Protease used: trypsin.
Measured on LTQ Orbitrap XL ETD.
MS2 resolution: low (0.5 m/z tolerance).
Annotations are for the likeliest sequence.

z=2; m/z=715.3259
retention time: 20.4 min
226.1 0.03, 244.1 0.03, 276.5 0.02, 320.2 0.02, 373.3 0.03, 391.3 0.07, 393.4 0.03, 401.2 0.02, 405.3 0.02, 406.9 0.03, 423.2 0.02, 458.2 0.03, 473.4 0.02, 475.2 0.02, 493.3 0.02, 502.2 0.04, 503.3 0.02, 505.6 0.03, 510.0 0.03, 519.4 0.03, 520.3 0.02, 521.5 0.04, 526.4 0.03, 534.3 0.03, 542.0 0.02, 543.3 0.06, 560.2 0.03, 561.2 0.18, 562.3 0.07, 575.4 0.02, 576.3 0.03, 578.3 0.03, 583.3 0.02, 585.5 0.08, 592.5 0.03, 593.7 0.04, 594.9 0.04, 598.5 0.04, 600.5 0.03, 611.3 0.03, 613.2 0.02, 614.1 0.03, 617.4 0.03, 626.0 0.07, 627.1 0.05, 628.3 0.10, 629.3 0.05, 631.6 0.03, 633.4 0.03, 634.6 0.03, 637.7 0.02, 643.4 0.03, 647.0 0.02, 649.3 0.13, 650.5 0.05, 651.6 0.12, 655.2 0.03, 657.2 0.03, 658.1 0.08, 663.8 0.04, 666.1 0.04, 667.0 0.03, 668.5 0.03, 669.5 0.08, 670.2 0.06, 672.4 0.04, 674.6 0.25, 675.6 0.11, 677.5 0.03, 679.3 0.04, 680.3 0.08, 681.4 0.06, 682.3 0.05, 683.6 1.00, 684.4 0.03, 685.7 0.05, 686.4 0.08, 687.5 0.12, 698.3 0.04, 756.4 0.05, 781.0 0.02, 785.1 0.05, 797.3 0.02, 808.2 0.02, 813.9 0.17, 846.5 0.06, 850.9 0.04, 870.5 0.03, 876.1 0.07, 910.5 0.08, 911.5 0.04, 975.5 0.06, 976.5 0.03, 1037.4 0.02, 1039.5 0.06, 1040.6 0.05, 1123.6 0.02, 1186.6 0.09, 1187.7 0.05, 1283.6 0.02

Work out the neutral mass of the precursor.
Neutral mass = 2 × (m/z − 1.00728) = 1428.637 Da.

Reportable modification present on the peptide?
Yes, it is modified: oxidation on M6 and oxidation on M10.

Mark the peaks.
393.4 is y3 | 592.5 is y5 | 649.3 is y6 | 910.5 is y8 | 1039.5 is y9 | 1186.6 is y10 | 658.1 is y11²⁺ | 244.1 is b2 | 391.3 is b3 | 1037.4 is b9 | 1283.6 is b11 | 575.4 is y5-NH3 | 226.1 is b2-H2O | 373.3 is b3-H2O | 502.2 is b4-H2O | 617.4 is b5-NH3 | 911.5 is y8 M+1 | 1187.7 is y10 M+1

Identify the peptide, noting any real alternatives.
DKFENM(ox)GAQM(ox)VK
Match probability: 0.99
Next best: none found

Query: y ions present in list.
y3, y5, y6, y8, y9, y10 and y11.

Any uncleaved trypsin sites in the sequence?
1, located after K2.

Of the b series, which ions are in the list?
b2, b3, b9 and b11.